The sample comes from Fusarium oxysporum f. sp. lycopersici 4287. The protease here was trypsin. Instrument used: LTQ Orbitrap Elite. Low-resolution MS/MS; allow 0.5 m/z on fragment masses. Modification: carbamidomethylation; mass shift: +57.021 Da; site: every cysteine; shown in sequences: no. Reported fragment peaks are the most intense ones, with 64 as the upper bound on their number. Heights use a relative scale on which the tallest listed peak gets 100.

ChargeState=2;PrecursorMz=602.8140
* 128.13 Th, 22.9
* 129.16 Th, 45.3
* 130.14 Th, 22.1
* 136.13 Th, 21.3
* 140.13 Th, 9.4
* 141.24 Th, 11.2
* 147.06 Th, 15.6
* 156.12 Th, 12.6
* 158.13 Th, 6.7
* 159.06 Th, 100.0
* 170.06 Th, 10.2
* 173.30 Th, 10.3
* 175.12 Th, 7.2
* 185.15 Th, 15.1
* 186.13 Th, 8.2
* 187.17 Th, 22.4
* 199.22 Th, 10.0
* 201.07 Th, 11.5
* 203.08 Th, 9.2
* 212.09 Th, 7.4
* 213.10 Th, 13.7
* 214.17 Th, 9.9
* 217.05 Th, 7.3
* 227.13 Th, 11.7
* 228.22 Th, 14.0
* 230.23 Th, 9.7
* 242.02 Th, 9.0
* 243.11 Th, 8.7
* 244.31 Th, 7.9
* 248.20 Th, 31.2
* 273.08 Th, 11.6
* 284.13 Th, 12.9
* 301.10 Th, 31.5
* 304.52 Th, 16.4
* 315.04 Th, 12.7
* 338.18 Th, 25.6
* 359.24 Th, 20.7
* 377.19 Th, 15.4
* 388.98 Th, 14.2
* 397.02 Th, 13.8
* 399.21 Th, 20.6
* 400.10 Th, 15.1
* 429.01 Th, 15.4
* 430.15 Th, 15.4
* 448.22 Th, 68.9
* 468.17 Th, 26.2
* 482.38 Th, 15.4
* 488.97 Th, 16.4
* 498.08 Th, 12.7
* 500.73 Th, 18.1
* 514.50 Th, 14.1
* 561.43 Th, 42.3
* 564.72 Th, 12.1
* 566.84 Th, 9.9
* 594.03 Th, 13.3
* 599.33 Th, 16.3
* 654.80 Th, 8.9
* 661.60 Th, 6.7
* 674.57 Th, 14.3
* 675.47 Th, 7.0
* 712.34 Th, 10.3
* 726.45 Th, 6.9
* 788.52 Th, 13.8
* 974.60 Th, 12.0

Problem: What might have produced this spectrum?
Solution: ETWNIIAETK
Certainty: 99%

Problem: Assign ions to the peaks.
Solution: imm W at 159.06, y4 at 448.22, y1-H2O at 129.16, y5 at 561.43, y2 at 248.20, b3-H2O at 399.21, y1 at 147.06, y3 at 377.19, y7 at 788.52, b2-H2O at 213.10, precursor-H2O^2 at 594.03, y8 at 974.60, a2 at 203.08